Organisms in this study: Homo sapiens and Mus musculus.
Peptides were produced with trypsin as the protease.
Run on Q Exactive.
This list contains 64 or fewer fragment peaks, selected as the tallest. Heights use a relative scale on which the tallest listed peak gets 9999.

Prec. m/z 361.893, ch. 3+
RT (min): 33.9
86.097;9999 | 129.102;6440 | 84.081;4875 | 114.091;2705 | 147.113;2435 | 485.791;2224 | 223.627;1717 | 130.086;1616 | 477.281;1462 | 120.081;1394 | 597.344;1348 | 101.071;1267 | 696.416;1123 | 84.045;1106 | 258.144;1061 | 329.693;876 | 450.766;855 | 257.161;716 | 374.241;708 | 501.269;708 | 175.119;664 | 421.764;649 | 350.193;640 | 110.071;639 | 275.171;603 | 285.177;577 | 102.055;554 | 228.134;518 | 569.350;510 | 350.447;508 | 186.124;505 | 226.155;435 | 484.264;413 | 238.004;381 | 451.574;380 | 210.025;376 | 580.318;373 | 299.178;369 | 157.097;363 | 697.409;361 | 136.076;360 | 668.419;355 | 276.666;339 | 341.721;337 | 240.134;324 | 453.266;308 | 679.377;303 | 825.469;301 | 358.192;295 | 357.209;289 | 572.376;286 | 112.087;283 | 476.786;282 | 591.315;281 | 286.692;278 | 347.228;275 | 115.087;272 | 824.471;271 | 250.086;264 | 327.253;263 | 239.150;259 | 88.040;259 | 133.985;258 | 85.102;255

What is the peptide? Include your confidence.
IQRQAIVQK (99%)

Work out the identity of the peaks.
84.045,imm Q-NH3
84.081,imm K-NH3
86.097,imm L/I
101.071,imm Q
112.087,imm R-NH3
129.102,y1-H2O+
130.086,y1-NH3+
147.113,y1+
257.161,y2-H2O+
258.144,y2-NH3+
275.171,y2+
299.178,b5++
357.209,y3-NH3+
374.241,y3+
421.764,y7++
477.281,y8-NH3++
484.264,internal QRQA
485.791,y8++
569.350,a5+
580.318,b5-NH3+
597.344,b5+

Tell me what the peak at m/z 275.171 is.
The peak at m/z 275.171 is y2+: the last 2 residues (QK), charge 1+.

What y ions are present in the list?
y1, y2, y3, y7 and y8.

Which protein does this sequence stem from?
Serine/threonine-protein kinase PRP4 homolog (PRP4K, Q13523, Homo sapiens), residues 543 to 551; the same sequence is also encoded elsewhere (other genes: 2).